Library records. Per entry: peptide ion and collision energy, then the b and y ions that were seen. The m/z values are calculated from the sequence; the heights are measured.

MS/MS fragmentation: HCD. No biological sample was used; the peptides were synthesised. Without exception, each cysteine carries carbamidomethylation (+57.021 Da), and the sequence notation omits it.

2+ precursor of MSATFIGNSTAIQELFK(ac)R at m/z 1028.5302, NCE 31
175.1190 17 y1 / 219.0798 19 b2 / 290.1169 5 b3 /
345.2245 7 y2 / 391.1646 12 b4 / 492.2929 19 y3 /
538.2330 15 b5 / 605.3770 15 y4 / 734.4196 15 y5 /
862.4781 30 y6 / 975.5622 26 y7 / 1046.5994 25 y8 /
1147.6470 29 y9 / 1234.6790 29 y10 / 1348.7219 20 y11 /
1405.7434 100 y12 / 1518.8275 34 y13 / 1665.8959 11 y14

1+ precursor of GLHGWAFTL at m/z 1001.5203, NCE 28
233.1496 2 y2 / 308.1717 42 b3 / 365.1932 48 b4 /
380.2180 3 y3 / 551.2725 62 b5 / 622.3096 100 b6 /
637.3344 2 y5 / 694.3559 4 y6 / 769.3780 74 b7 /
831.4148 47 y7 / 870.4257 40 b8 / 944.4988 2 y8

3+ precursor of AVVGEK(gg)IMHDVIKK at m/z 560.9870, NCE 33
147.1128 15 y1 / 171.1128 49 b2 / 270.1812 4 b3 /
275.2078 23 y2 / 370.2267 3 y6^2 / 388.2918 6 y3 /
487.3603 7 y4 / 492.2890 2 y8^2 / 602.3872 8 y5 /
613.3579 20 y9^2 / 677.8792 17 y10^2 / 698.3832 2 b6 /
706.3900 100 y11^2 / 739.4461 14 y6 / 755.9241 100 y12^2 /
805.4584 4 y13^2 / 870.4866 21 y7 / 983.5707 14 y8 /
1225.7085 2 y9

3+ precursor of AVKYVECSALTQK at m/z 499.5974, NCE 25
147.1128 9 y1 / 171.1128 19 b2 / 245.1552 2 y4^2 /
275.1714 8 y2 / 280.6738 1 y5^2 / 299.2078 4 b3 /
324.1898 4 y6^2 / 345.6947 13 b6^2 / 376.2191 32 y3 /
404.2051 19 y7^2 / 425.7100 8 b7^2 / 462.2711 5 b4 /
468.7264 2 y8^2 / 469.2260 5 b8^2 / 489.3031 54 y4 /
560.3402 43 y5 / 561.3395 29 b5 / 647.3723 64 y6 /
663.8397 100 y11^2 / 690.3821 26 b6 / 713.3740 11 y12^2 /
807.4029 28 y7 / 850.4128 7 b7 / 936.4455 5 y8 /
937.4448 8 b8 / 1008.4819 7 b9 / 1035.5139 3 y9 /
1198.5773 4 y10

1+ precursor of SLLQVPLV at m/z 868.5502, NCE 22
314.2074 2 b3 / 328.2231 19 y3 / 427.2915 9 y4 /
442.2660 22 b4 / 541.3344 100 b5 / 555.3501 3 y5 /
638.3872 3 b6 / 668.4341 3 y6 / 751.4713 7 b7

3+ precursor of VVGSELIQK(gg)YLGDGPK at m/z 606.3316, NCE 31
147.1128 1 y1 / 199.1441 47 b2 / 244.1656 5 y2 /
256.1656 4 b3 / 301.1870 33 y3 / 416.2140 6 y4 /
473.2354 39 y5 / 496.2640 7 y8^2 / 560.2933 10 y9^2 /
585.3243 5 b6 / 586.3195 28 y6 / 616.8353 16 y10^2 /
673.3774 13 y11^2 / 698.4083 2 b7 / 737.8986 5 y12^2 /
749.3828 47 y7 / 781.4147 13 y13^2 / 809.9254 100 y14^2 /
826.4669 1 b8 / 859.4596 26 y15^2 / 991.5207 34 y8 /
1119.5793 44 y9 / 1232.6633 18 y10 / 1345.7474 4 y11

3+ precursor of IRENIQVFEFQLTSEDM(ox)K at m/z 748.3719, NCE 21
147.1128 9 y1 / 294.1482 9 y2 / 377.7140 14 b6^2 /
409.1751 14 y3 / 427.2481 23 b7^2 / 484.2237 5 y8^2 /
500.7823 18 b8^2 / 538.2177 14 y4 / 557.7579 14 y9^2 /
565.3036 36 b9^2 / 625.2498 41 y5 / 626.3621 9 b5 /
638.8379 18 b10^2 / 695.8134 5 y11^2 / 702.8671 50 b11^2 /
726.2974 100 y6 / 754.4206 27 b6 / 759.4092 41 b12^2 /
809.9330 18 b13^2 / 839.3815 59 y7 / 853.4890 45 b7 /
967.4401 23 y8 / 1000.5574 18 b8 / 1114.5085 23 y9 /
1129.6000 32 b9 / 1243.5511 14 y10 / 1276.6685 9 b10 /
1390.6195 9 y11 / 1404.7271 5 b11

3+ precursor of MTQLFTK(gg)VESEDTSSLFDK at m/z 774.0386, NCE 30
147.1128 27 y1 / 233.0954 28 b2 / 262.1397 16 y2 /
361.1540 46 b3 / 409.2082 33 y3 / 474.2381 26 b4 /
522.2922 13 y4 / 609.3243 37 y5 / 696.3563 33 y6 /
797.4039 56 y7 / 799.8809 36 y13^2 / 850.4047 41 y14^2 /
912.4309 62 y8 / 923.9389 33 y15^2 / 980.4810 26 y16^2 /
1041.4735 39 y9 / 1044.5103 14 y17^2 / 1128.5055 100 y10 /
1257.5481 63 y11 / 1356.6166 47 y12

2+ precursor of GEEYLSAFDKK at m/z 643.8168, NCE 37
147.1128 12 y1 / 187.0713 100 b2 / 275.2078 49 y2 /
316.1139 44 b3 / 390.2347 20 y3 / 404.7318 1 y7^2 /
479.1772 5 b4 / 537.3031 18 y4 / 608.3402 18 y5 /
695.3723 61 y6 / 808.4564 34 y7 / 971.5197 18 y8 /
1100.5623 8 y9

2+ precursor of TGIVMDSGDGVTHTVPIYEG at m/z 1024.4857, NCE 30
159.0764 8 b2 / 205.0819 6 y2 / 272.1605 100 b3 /
368.1452 40 y3 / 371.2289 34 b4 / 481.2293 3 y4 /
502.2694 7 b5 / 578.2820 73 y5 / 617.2963 7 b6 /
686.3141 8 b14^2 / 735.8483 5 b15^2 / 784.3747 4 b16^2 /
876.3768 3 b9 / 915.4570 6 y8 / 933.3982 2 b10 /
1016.5048 6 y9 / 1032.4667 4 b11 / 1133.5143 3 b12 /
1172.5946 6 y11 / 1270.5732 8 b13 / 1287.6216 3 y12 /
1344.6431 8 y13 / 1371.6208 20 b14 / 1431.6750 13 y14 /
1470.6893 35 b15 / 1546.7020 13 y15 / 1677.7424 11 y16 /
1680.8262 6 b17 / 1776.8109 3 y17

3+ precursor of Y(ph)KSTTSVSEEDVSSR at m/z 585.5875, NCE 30
175.1190 15 y1 / 262.1510 14 y2 / 349.1830 61 y3 /
372.1319 8 b2 / 411.1854 2 y7^2 / 448.2514 52 y4 /
454.7014 2 y8^2 / 459.1639 1 b3 / 467.6995 9 b8^2 /
560.2116 6 b4 / 563.2784 81 y5 / 661.2593 7 b5 /
692.3210 99 y6 / 748.2913 34 b6 / 821.3635 49 y7 /
847.3597 19 b7 / 908.3956 100 y8 / 934.3918 6 b8 /
1007.4640 4 y9 / 1063.4343 8 b9 / 1307.5039 4 b11

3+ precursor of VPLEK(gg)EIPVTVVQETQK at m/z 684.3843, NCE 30
147.1128 4 y1 / 197.1284 30 b2 / 275.1714 6 y2 /
310.2125 3 b3 / 366.6980 4 y6^2 / 376.2191 13 y3 /
405.7214 4 b6^2 / 439.2551 9 b4 / 462.2635 8 b7^2 /
505.2617 18 y4 / 510.7899 18 b8^2 / 560.3240 7 b9^2 /
564.8166 22 y10^2 / 610.8479 10 b10^2 / 633.3203 36 y5 /
660.3821 3 b11^2 / 681.3930 8 b5 / 732.3887 74 y6 /
810.4356 36 b6 / 831.4570 38 y7 / 923.5197 58 b7 /
932.5048 100 y8 / 1020.5724 6 b8 / 1031.5731 16 y9 /
1119.6409 9 b9 / 1128.6259 39 y10 / 1220.6885 4 b10

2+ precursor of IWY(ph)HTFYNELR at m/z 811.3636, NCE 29
175.1190 23 y1 / 288.2030 44 y2 / 300.1707 38 b2 /
417.2456 7 y3 / 531.2885 25 y4 / 540.2671 21 y8^2 /
543.2003 53 b3 / 661.7819 100 y9^2 / 667.7657 3 b9^2 /
680.2592 20 b4 / 694.3519 38 y5 / 754.8215 89 y10^2 /
781.3069 16 b5 / 841.4203 67 y6 / 928.3753 9 b6 /
942.4680 81 y7 / 1079.5269 79 y8 / 1091.4386 8 b7 /
1205.4816 5 b8 / 1322.5565 47 y9 / 1334.5242 12 b9 /
1447.6083 4 b10 / 1508.6359 2 y10

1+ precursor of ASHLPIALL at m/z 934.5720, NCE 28
296.1353 90 b3 / 409.2194 100 b4 / 506.2722 10 b5 /
526.3599 79 y5 / 619.3562 20 b6 / 639.4440 15 y6 /
690.3933 43 b7 / 776.5029 11 y7 / 803.4774 44 b8